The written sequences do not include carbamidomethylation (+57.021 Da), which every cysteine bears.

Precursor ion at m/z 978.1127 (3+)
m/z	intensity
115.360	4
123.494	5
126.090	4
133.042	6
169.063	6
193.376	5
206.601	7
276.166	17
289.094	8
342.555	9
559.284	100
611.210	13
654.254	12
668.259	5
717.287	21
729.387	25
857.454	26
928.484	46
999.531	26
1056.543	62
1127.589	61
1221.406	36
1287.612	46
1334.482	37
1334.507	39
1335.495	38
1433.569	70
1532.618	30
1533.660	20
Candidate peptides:
1. AGEYSDCHDADLVVICAGAAQK(+42.01)PGETR | probable
Precursor error: +1.2 ppm
Share of listed intensity explained: 81%
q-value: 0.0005
Source protein: L-lactate dehydrogenase 1 (ldh1, P65255)
Organism: Staphylococcus aureus
Order not fixed by the main ion series: A1-D11, P23-E25, T26-R27
Fragment assignments:
- 559.284: y5
- 1433.569: b13
- 1056.543: y10
- 1127.589: y11
- 1287.612: y12
- 928.484: y8
- 1334.507: b12
- 1221.406: b11
- 1532.618: b14
- 999.531: y9
- 857.454: y7
- 729.387: y6
- 717.287: b13++
- 276.166: y2
- 611.210: b11++
- 289.094: int. CAG
- 133.042: immonium C(cam)
- 126.090: immonium K(ac)-NH3

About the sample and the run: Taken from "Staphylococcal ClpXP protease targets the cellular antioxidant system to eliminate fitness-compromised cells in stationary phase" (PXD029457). The biological material was derived from Staphylococcus aureus. Cleaved with trypsin. Spectra from Orbitrap Fusion Lumos.